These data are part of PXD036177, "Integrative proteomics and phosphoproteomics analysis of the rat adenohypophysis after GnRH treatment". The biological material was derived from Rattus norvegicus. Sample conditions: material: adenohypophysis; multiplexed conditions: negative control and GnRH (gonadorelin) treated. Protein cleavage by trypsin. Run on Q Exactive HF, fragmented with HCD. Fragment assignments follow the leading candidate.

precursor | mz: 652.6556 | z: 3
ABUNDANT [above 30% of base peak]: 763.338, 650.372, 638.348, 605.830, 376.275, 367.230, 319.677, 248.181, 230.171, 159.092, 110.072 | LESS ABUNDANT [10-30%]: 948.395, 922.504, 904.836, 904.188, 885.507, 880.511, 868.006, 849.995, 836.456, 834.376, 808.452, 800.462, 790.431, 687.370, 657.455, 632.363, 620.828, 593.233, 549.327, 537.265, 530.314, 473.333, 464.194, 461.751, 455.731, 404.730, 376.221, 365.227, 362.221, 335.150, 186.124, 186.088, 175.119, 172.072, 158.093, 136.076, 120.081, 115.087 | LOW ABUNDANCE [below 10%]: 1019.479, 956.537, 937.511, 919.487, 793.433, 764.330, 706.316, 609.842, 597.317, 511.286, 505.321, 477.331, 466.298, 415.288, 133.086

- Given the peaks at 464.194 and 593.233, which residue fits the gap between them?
  Gap of 129.039 observed, consistent with residue mass 129.043 for glutamate (E).

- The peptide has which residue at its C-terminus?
  It is arginine (R).

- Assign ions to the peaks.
  175.119 -> y1 +R | 335.150 -> y2 +C[Carbamidomethyl] | 464.194 -> y3 +E | 593.233 -> y4 +E | 706.316 -> y5 +I | 763.338 -> y6 +G | 834.376 -> y7 +A | 549.327 -> b3 +[TMT6plex]-AFT | 650.372 -> b4 +T | 836.456 -> b5 +W | 937.511 -> b6 +T | 158.093 -> y1-NH3 | 632.363 -> b4-H2O | 919.487 -> b6-H2O | 808.452 -> a5 | 120.081 -> immonium F | 159.092 -> immonium W | 230.171 -> intact tag

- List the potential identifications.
  [TMT6plex]-AFTTWTANAGIEEC[Carbamidomethyl]R
How sure: 99%
Lower-ranked matches: n/a

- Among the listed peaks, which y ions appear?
  y1, y2, y3, y4, y5, y6 and y7.

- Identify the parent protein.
  Peroxisomal acyl-coenzyme A oxidase 1 (Acox1, P07872), residues 379 to 393.